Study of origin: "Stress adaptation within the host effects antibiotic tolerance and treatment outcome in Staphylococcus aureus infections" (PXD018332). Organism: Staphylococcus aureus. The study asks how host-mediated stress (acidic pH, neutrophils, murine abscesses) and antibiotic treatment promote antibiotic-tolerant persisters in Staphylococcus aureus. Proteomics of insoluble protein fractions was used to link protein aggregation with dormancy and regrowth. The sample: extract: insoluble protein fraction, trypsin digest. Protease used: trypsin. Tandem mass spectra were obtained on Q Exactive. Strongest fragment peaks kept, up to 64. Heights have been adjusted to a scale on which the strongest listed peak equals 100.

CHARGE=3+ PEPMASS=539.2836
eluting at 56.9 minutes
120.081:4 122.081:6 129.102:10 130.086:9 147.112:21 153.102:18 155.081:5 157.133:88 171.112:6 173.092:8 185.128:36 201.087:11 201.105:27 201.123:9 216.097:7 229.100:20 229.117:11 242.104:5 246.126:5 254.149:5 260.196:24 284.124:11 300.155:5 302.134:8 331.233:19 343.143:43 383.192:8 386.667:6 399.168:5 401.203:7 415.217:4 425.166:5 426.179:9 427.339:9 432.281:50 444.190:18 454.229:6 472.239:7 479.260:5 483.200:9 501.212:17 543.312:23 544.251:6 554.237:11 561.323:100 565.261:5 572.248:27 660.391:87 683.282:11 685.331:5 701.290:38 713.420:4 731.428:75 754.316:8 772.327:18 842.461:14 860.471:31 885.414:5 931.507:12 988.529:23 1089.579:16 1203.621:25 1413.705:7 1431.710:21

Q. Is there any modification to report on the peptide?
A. No modifications to list.

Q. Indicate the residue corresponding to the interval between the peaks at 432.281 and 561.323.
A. Spacing 129.042 -> glutamate (E), residue mass 129.043.

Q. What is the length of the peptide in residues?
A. Residue count: 16.

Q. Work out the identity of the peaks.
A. 147.11: y1 +K, 260.20: y2 +L, 331.23: y3 +A, 432.28: y4 +T, 561.32: y5 +E, 660.39: y6 +V, 731.43: y7 +A, 860.47: y8 +E, 931.51: y9 +A, 988.53: y10 +G, 1089.58: y11 +T, 1203.62: y12 +N, 1431.71: y14 +PM, 185.13: b2 +AL, 685.33: b7, 885.41: b9 +AE, 129.10: y1-H2O, 130.09: y1-NH3, 543.31: y5-H2O, 713.42: y7-H2O, 842.46: y8-H2O, 1413.71: y14-H2O, 157.13: a2, 155.08: int. TA-H2O, 171.11: int. AV, 173.09: int. TA, 201.09: int. AE, 201.11: int. PM-CO, 201.12: int. VE-CO, 216.10: int. NT, 229.10: int. PM, 229.12: int. VE, 284.12: int. ETA-H2O, 300.16: int. EAV, 302.13: int. ETA, 343.14: int. PMN, 401.20: int. AVET, 415.22: int. ETAL, 444.19: int. PMNT, 501.21: int. PMNTG, 572.25: int. PMNTGA

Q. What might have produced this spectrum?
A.
#1 ALPMNTGAEAVETALK | 99%

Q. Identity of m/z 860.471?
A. m/z 860.471 = y8; the last 8 residues (EAVETALK), charge 1+.

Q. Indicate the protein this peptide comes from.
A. Ornithine aminotransferase 2 (rocD2, P60297), residues 100 to 115.

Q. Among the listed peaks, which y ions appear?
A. y1, y2, y3, y4, y5, y6, y7, y8, y9, y10, y11, y12 and y14.

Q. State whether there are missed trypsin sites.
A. No site was missed.